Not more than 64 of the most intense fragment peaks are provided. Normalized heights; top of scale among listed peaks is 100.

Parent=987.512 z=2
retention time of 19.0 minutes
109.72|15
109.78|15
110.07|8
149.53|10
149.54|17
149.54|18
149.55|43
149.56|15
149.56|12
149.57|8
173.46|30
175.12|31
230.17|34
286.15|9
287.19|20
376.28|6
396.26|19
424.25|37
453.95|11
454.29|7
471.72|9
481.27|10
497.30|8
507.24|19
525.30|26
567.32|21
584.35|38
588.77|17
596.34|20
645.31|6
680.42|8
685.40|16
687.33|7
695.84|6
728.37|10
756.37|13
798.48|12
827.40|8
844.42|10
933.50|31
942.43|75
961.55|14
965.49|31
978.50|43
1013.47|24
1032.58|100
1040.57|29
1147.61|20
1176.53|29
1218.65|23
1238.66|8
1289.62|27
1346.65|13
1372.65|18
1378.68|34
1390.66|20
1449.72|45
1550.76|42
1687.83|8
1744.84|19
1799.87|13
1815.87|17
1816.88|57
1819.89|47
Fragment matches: [(1032.58, "y9"), (942.43, "b7"), (1449.72, "y13"), (978.50, "precursor-18(2+)"), (1550.76, "y14"), (584.35, "y5"), (424.25, "b2"), (1378.68, "y12"), (230.17, "intact tag"), (175.12, "y1"), (1176.53, "b9"), (1289.62, "b10"), (525.30, "b3"), (1013.47, "b8"), (1218.65, "y11"), (567.32, "y5-17"), (596.34, "b4"), (1390.66, "b11"), (1147.61, "y10"), (287.19, "b1"), (396.26, "a2"), (507.24, "b8(2+)"), (1372.65, "b11-18"), (588.77, "b9(2+)"), (685.40, "y6"), (961.55, "y8"), (756.37, "b5"), (798.48, "y7"), (481.27, "y8(2+)"), (844.42, "y15(2+)"), (728.37, "a5"), (286.15, "y2-17"), (497.30, "a3"), (1687.83, "y15"), (110.07, "H immonium"), (827.40, "b6"), (695.84, "b11(2+)"), (645.31, "b10(2+)")]
Proposed sequence: [TMT6plex]-GHTAC[Carbamidomethyl]ADAYLTPAIQR
Confidence in the match: high
Elemental formula: C82[13C]4H137N24[15N]O26S
Bond coverage: 12 of 15
From protein: 5-oxoprolinase (OPLAH, O14841)
Position in protein: 232-247
Species: Homo sapiens
Order not fixed by the main ion series: P12-Q15

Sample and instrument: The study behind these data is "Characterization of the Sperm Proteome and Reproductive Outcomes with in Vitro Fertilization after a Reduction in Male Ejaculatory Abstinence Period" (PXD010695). The sample was prepared from Homo sapiens. Sample conditions: material: sperm from semen; clinical group: normal. Proteins were proteolysed with trypsin. Instrument: Orbitrap Fusion; fragmentation: HCD.